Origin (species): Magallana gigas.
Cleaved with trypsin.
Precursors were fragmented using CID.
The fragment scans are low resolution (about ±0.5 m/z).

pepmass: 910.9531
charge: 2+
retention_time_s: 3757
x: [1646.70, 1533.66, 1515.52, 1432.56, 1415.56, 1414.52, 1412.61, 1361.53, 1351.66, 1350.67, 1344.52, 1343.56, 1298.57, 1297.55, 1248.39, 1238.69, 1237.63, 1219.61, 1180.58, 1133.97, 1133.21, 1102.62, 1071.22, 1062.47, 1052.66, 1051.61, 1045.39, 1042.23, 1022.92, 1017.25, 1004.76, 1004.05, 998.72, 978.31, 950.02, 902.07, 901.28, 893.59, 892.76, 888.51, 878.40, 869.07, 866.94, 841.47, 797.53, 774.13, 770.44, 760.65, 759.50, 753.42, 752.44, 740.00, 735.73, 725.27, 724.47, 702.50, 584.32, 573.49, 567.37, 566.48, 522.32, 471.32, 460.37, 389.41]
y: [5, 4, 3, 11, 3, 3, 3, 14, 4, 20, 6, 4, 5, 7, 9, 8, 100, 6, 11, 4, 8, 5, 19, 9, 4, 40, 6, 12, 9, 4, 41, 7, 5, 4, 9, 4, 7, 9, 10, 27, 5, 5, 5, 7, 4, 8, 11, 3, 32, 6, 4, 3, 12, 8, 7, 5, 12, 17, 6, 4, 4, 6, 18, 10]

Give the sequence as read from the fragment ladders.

With m/z 910.9531 and charge 2+, the precursor has a neutral mass of 1819.892 Da.

From a start of water plus a proton (19.018), the y ions read from the C-terminal end:
y? 389.41: +370.39 = an unassigned stretch
y? 460.37: +70.96 = A
y? 573.49: +113.12 = L/I
y? 702.50: +129.01 = E
y? 759.50: +57.00 = G
y? 888.51: +129.01 = E
y? 1051.61: +163.10 = Y
y? 1180.58: +128.97 = E
y? 1237.63: +57.05 = G
y? 1350.67: +113.04 = L/I
Remaining mass between the last y ion and MH+: 470.23 = an unassigned stretch

Starting from a proton (1.007), the b series reads from the N-terminus:
b? 471.32: +470.31 = an unassigned stretch
b? 584.32: +113.00 = L/I
b? 770.44: +186.12 = tentatively W, or A + D, or E + G, or S + V, order unknown
b? 1062.47: +292.03 = tentatively E + Y, order unknown
b? 1361.53: +299.06 = tentatively L/I + W, order unknown
b? 1432.56: +71.03 = A
b? 1533.66: +101.10 = T
b? 1646.70: +113.04 = L/I
Step from the last b ion to MH+ less water: 156.19 = R

These steps get as far as [470.31 Da]LGEYEGELATLR, leaving the gaps open. L = Leu or Ile.

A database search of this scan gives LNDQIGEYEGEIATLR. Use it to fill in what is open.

The gap of 470.31 is LNDQ, calculated 470.213.
Total: 1819.895 Da calculated, 1819.892 Da from the precursor.

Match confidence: 0.99
Assigned peaks: y(3) at 389.41, y(4) at 460.37, b(4) at 471.32, b(5)-NH3 at 567.37, y(5) at 573.49, b(5) at 584.32, y(6) at 702.50, y(13)++ at 740.00, b(7)-H2O at 752.44, b(7)-NH3 at 753.42, y(7) at 759.50, y(7) 13C at 760.65, b(7) at 770.44, y(14)++ at 797.53, y(8) at 888.51, b(9)-NH3 at 1045.39, y(9) at 1051.61, y(9) 13C at 1052.66, b(9) at 1062.47, b(10)-NH3 at 1102.62, y(10) at 1180.58, y(11)-H2O at 1219.61, y(11) at 1237.63, y(11) 13C at 1238.69, b(12)-H2O at 1343.56, y(12) at 1350.67, y(12) 13C at 1351.66, b(12) at 1361.53, b(13)-NH3 at 1415.56, b(13) at 1432.56, b(14) at 1533.66, b(15) at 1646.70